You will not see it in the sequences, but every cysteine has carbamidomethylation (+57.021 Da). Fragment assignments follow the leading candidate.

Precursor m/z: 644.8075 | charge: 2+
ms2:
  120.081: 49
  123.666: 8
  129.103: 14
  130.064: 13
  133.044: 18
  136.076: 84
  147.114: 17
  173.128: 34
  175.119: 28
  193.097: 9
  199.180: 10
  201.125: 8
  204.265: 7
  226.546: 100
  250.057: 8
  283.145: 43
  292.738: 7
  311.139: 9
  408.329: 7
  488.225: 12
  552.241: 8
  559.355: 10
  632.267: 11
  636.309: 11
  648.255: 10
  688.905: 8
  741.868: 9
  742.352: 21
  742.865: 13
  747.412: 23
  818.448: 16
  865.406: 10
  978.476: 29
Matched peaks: [(147.114, "y1+"), (559.355, "y5+"), (747.412, "y7+"), (818.448, "y8+"), (978.476, "y9+"), (311.139, "b2+"), (129.103, "y1-H2O+"), (201.125, "y2-NH3+"), (283.145, "a2+"), (636.309, "p-NH3++"), (120.081, "immonium F"), (133.044, "immonium C(cam)"), (136.076, "immonium Y")]
Peptide matches:
1) YFCAGMLDIAK: confident, 99%
Mods: only the fixed ones
Chemical formula: C58H89N13O16S2
Calculated monoisotopic mass: 1287.5992 Da
Share of listed intensity explained: 50%
Order not shown by the fragments: Y1-F2, G5-M6, L7-A10

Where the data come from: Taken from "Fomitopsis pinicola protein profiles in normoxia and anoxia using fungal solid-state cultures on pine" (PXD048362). The sample is from Fomitopsis pinicola. Proteolysis was carried out with trypsin. Analysis was carried out on Orbitrap Exploris 480.